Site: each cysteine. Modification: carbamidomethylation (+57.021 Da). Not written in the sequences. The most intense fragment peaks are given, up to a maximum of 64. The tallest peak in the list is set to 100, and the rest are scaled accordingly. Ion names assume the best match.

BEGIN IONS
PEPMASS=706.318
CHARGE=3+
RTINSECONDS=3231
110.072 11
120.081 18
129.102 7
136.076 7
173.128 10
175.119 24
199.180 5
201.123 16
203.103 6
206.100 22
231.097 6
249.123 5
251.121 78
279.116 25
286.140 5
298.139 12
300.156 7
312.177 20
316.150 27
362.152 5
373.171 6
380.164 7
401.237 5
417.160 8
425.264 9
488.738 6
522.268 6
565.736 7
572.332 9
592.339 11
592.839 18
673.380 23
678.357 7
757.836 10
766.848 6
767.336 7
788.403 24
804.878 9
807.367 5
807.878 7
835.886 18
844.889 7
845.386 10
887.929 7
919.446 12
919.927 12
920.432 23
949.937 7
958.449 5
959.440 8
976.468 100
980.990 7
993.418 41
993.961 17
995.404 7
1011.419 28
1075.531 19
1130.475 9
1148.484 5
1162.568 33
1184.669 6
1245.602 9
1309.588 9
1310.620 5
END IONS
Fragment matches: 175.119 y(1), 312.177 y(2), 425.264 y(3), 572.332 y(4), 673.380 y(5), 788.403 y(6), 919.446 y(7), 976.468 y(8), 488.738 y(8)^2, 1075.531 y(9), 1162.568 y(10), 1309.588 y(11), 804.878 y(14)^2, 919.927 y(16)^2, 279.116 b(2), 380.164 b(3), 958.449 y(8)-H2O, 959.440 y(8)-NH3, 1245.602 y(11)-CH4SO, 887.929 y(16)-CH4SO^2, 362.152 b(3)-H2O, 251.121 a(2), 203.103 internal-TE-CO, 231.097 internal-TE, 249.123 internal-FT, 300.156 internal-GEL, 417.160 internal-TEGE, 110.072 imm(H), 120.081 imm(F), 920.432 y(16)^2 13C
Peptide call: MFTEGELM[Oxidation]SVGMDTFIHR, probability 90%
PTMs: oxidation on M8; Chemical formula: C91H141N23O29S3; Explained intensity: 59%; Source protein: Serine/threonine-protein kinase STK11 (STK11, Q15831); Position in protein: 11-28; Protein's organism: Homo sapiens; Residues the ladder does not order: M1-F2, G5-L7

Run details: In terms of species, the sample is from Homo sapiens. The peptide ions were fragmented by HCD.